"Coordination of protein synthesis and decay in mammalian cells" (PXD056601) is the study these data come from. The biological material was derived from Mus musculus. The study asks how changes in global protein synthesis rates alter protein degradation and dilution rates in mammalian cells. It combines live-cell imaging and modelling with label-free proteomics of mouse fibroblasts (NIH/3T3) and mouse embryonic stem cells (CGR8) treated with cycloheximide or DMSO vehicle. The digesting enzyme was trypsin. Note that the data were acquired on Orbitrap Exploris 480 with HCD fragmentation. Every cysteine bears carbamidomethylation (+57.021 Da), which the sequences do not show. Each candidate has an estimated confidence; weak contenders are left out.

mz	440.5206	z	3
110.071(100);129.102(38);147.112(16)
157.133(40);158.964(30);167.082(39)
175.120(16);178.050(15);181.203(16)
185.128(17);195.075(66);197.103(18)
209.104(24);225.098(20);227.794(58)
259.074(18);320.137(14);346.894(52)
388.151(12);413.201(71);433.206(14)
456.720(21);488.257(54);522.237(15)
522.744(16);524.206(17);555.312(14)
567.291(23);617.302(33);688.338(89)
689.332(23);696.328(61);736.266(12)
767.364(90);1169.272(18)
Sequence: EM(ox)MSHAEGQQR [98%]
Mods: oxidation on M2; Elemental formula: C50H82N18O20S2; Mass error: +0.4 ppm; Cleavages seen: 7 of 10; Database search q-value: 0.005; Protein match: Oxysterol-binding protein-related protein 11 (Osbpl11, Q8CI95); Protein's organism: Mus musculus; Measured neutral mass: 1318.540 Da; Order not shown by the fragments: E1-M2, G8-Q10
Assignments:
110.071(100) [immonium H];129.102(38) [unassigned];147.112(16) [unassigned]
157.133(40) [unassigned];158.964(30) [unassigned];167.082(39) [unassigned]
175.120(16) [y1];178.050(15) [unassigned];181.203(16) [unassigned]
185.128(17) [unassigned];195.075(66) [unassigned];197.103(18) [unassigned]
209.104(24) [unassigned];225.098(20) [unassigned];227.794(58) [unassigned]
259.074(18) [b2-H2O];320.137(14) [unassigned];346.894(52) [unassigned]
388.151(12) [unassigned];413.201(71) [y7^2];433.206(14) [unassigned]
456.720(21) [y8^2];488.257(54) [y4];522.237(15) [y9^2]
522.744(16) [unassigned];524.206(17) [unassigned];555.312(14) [unassigned]
567.291(23) [unassigned];617.302(33) [y5];688.338(89) [y6]
689.332(23) [unassigned];696.328(61) [unassigned];736.266(12) [unassigned]
767.364(90) [unassigned];1169.272(18) [unassigned]